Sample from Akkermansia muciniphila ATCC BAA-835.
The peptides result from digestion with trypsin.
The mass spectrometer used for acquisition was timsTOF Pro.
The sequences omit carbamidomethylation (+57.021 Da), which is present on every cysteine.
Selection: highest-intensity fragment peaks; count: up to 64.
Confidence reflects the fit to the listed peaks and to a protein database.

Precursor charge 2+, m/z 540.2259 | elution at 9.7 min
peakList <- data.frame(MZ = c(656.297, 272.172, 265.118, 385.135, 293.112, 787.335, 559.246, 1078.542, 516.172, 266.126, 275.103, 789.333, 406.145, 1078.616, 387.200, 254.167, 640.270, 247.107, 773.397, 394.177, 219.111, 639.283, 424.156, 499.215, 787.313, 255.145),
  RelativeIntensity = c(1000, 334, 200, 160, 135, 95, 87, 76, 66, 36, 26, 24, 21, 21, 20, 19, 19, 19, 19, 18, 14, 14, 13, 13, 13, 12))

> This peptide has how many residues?
A total of 9 residues.

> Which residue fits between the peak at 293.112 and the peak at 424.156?
The separation is 131.044, consistent with methionine (M) at residue mass 131.040.

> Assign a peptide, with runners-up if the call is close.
{"EYMPGDDPR": "99%"}

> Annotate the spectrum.
272.172 is y2 | 387.200 is y3 | 559.246 is y5 | 656.297 is y6 | 787.335 is y7 | 394.177 is y7^2 | 293.112 is b2 | 424.156 is b3 | 255.145 is y2-17 | 639.283 is y6-17 | 275.103 is b2-18 | 406.145 is b3-18 | 265.118 is a2 | 385.135 is int. PGDD